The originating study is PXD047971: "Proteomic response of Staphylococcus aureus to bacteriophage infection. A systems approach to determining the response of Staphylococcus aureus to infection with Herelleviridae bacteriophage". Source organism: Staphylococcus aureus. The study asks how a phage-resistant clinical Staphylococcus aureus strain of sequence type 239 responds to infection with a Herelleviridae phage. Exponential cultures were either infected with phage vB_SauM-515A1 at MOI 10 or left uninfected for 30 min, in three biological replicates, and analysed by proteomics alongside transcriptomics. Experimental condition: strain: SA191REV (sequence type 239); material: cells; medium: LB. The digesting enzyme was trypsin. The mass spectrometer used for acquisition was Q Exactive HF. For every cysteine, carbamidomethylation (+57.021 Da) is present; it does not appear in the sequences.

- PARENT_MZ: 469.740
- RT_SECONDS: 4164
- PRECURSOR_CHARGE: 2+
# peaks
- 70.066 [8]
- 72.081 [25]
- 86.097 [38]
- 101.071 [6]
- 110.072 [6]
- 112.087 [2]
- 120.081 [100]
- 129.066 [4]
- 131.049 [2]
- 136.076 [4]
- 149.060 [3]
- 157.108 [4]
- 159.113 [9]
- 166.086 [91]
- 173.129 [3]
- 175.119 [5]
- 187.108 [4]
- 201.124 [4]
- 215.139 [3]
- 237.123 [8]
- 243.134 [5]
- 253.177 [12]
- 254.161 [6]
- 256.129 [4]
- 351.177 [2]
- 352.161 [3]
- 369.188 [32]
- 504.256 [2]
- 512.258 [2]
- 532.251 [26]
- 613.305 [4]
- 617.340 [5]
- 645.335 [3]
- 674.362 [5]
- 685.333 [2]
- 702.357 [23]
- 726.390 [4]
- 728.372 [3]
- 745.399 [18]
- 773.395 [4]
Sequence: RPDYIGAF (99%)
Modified residues: none
Formula: C44H63N11O12
Monoisotopic mass: 937.4658 Da
Bond coverage: 6 of 7
From protein: Superoxide dismutase [Mn/Fe] 1 (sodA, P0A0J1)
Protein's organism: Staphylococcus aureus
Measured neutral mass: 937.465 Da
Interpreted peaks: y1 166.086 | y2 237.123 | b2 254.161 | b3 369.188 | b4 532.251 | b5 645.335 | b6 702.357 | b7 773.395 | b3-18 351.177 | b3-17 352.161 | a4 504.256 | a5 617.340 | a6 674.362 | a7 745.399 | int. GA-28 101.071 | int. GA 129.066 | imm P 70.066 | imm L/I 86.097 | imm R-17 112.087 | imm F 120.081 | imm Y 136.076